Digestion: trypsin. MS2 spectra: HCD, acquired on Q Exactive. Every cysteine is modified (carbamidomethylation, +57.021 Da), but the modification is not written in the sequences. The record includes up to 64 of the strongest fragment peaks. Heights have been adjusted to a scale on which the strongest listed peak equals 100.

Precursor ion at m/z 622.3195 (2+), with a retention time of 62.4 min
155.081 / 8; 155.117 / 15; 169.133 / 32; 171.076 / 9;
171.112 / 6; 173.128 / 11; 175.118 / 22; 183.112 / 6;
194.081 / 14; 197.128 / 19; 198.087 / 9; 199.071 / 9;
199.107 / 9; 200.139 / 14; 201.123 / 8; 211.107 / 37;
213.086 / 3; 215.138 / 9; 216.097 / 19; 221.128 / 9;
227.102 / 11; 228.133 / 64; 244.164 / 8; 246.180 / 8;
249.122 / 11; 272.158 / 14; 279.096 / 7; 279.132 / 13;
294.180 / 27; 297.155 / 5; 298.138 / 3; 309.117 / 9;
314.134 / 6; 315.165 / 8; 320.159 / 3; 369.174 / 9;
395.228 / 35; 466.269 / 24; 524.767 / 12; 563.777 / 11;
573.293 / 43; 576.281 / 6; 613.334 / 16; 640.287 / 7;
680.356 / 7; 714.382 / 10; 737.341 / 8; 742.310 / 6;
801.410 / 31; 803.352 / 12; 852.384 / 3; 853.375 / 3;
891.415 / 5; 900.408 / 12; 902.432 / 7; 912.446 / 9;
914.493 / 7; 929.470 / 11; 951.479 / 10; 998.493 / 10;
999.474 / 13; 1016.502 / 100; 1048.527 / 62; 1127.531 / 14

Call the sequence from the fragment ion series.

The 2+ precursor ion, m/z 622.3195, has neutral mass 1242.624 Da.

The y ions, taken from the C-terminus, build up from water plus a proton (19.018):
y2 294.180: +275.162 = a gap that fits F + K (order open)
y3 395.228: +101.048 = T
y4 466.269: +71.041 = A
y5 613.334: +147.065 = F
y6 714.382: +101.048 = T
y7 801.410: +87.028 = S
y8 929.470: +128.060 = Q
y9 1016.502: +87.032 = S
Gap from the last y ion to MH+: 227.13 = a gap that fits A + R, or L/I + N, or Q + V (order open)

b series | from N-terminus | start H+ (1.007):
b2 228.133: +227.126 = a gap that fits A + R, or L/I + N, or Q + V (order open)
b3 315.165: +87.032 = S

What the steps support is (227.126 Da)SQSTFAT(275.162 Da); they leave the rest open.

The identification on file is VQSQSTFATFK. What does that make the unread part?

227.126 = VQ (calculated 227.127)
275.162 = FK (calculated 275.163)
Calculated mass 1242.624 Da; observed 1242.624 Da.

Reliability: 99%
Fragment annotation: 198.087 internal QS-H2O, 200.139 a2, 211.107 b2-NH3, 216.097 internal QS, 221.128 internal TF-CO, 228.133 b2, 249.122 internal TF, 294.180 y2, 297.155 b3-H2O, 298.138 b3-NH3, 315.165 b3, 320.159 internal TFA, 395.228 y3, 466.269 y4, 563.777 y10-H2O++, 613.334 y5, 714.382 y6, 801.410 y7, 912.446 y8-NH3, 929.470 y8, 998.493 y9-H2O, 999.474 y9-NH3, 1016.502 y9, 1127.531 y10-NH3